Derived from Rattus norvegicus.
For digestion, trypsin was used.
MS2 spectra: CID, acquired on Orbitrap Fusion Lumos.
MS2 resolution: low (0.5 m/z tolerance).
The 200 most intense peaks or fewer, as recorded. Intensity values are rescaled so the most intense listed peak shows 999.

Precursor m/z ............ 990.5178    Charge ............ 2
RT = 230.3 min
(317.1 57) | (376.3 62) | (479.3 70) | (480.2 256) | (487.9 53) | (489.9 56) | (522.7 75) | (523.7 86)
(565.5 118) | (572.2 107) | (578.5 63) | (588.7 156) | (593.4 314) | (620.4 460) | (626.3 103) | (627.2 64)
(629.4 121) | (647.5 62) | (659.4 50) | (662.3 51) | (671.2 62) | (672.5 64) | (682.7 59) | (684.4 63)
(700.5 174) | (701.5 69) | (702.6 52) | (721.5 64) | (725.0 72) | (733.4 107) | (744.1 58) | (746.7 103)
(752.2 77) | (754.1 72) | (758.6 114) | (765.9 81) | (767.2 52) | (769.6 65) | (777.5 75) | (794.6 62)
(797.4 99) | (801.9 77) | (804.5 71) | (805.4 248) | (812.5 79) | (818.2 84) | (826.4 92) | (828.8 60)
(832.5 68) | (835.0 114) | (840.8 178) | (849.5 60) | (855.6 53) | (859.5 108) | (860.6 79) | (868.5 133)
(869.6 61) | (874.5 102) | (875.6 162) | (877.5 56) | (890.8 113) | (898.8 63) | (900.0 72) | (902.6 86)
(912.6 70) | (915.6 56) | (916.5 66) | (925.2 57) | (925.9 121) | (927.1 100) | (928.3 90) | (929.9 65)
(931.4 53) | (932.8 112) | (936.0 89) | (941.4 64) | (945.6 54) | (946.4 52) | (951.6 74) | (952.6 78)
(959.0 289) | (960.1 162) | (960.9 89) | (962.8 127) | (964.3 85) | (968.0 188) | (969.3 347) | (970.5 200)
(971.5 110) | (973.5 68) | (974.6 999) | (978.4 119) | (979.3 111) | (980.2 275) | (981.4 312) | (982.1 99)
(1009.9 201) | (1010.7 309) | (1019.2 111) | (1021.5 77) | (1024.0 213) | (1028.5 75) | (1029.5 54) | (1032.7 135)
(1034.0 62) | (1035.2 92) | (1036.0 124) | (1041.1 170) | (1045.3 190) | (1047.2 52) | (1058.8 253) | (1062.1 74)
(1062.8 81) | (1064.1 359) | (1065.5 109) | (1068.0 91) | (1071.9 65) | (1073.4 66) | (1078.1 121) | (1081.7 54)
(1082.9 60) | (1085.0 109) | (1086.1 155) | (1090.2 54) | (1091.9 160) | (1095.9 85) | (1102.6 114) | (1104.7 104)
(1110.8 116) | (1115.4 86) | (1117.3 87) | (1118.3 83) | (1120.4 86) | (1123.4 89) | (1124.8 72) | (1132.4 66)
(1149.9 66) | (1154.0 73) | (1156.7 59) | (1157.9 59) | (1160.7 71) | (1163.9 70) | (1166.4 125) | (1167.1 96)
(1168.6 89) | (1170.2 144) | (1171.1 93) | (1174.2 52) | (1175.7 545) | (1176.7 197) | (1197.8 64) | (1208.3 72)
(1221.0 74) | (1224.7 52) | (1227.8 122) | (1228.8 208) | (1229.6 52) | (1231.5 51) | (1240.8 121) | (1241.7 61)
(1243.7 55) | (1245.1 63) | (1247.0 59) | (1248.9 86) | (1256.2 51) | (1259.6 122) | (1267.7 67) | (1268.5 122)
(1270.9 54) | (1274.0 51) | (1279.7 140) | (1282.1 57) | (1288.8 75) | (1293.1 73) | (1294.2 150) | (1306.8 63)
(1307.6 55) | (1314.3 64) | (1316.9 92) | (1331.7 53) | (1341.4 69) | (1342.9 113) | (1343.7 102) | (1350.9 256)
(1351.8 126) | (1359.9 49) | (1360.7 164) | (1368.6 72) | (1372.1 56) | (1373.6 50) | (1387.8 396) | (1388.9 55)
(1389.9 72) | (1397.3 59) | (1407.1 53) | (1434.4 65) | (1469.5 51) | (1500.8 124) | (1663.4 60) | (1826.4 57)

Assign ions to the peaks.
y1+ +K[TMT6plex] at 376.3, y3+ +PF at 620.4, y4+ +T at 721.5, y5+ +F at 868.5, y6+ +C[Carbamidomethyl] at 1028.5, y7+ +F at 1175.7, y9+ +PD at 1387.8, y10+ +L at 1500.8, b1+ +[TMT6plex]-S at 317.1, b2+ +Y at 480.2, b3+ +L at 593.4, b5+ +PD at 805.4, b6+ +F at 952.6, b8+ +C[Carbamidomethyl]F at 1259.6, b9+ +T at 1360.7, b4-H2O+ at 672.5, a3+ at 565.5, a5+ at 777.5, prec-H2O++ at 981.4, y5+ M+1 at 869.6, y6+ M+1 at 1029.5, y7+ M+1 at 1176.7, y9+ M+1 at 1388.9

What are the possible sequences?
[TMT6plex]-SYLPDFC[Carbamidomethyl]FTPFK[TMT6plex]
Conf.: 99%
Other possibilities: none

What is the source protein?
GDP-L-fucose synthase (Gfus, G3V762), residues 321 to 332.

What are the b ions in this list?
b1, b2, b3, b5, b6, b8 and b9.

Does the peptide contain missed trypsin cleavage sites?
No missed cleavages.

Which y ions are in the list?
y1, y3, y4, y5, y6, y7, y9 and y10.